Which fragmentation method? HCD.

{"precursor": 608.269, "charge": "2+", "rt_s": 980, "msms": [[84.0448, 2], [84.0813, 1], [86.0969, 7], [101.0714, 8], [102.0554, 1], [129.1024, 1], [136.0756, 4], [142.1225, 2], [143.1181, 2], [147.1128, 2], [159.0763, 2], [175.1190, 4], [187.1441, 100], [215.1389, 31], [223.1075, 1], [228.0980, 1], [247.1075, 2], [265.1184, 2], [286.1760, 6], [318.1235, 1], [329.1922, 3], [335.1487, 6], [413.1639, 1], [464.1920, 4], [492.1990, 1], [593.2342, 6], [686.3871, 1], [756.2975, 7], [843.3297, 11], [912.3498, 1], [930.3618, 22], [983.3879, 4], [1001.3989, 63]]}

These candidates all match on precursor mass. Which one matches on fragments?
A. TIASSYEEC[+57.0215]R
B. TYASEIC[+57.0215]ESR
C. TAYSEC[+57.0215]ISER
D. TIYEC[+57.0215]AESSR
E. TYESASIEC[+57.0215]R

Chosen: A (TIASSYEEC[+57.0215]R). b and y ions that find a matching peak: 10 for A, 2 for B, 1 for C, 3 for D and 4 for E.

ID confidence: 99%
Fragment matches: 175.12: y1+; 335.15: y2+; 464.19: y3+; 593.23: y4+; 756.30: y5+; 843.33: y6+; 930.36: y7+; 1001.40: y8+; 215.14: b2+; 286.18: b3+; 318.12: y2-NH3+; 413.16: y6-H2O++; 912.35: y7-H2O+; 983.39: y8-H2O+; 492.20: y8-H2O++; 187.14: a2+; 159.08: internal-AS; 84.04: imm E-H2O; 86.10: imm L/I; 102.06: imm E; 136.08: imm Y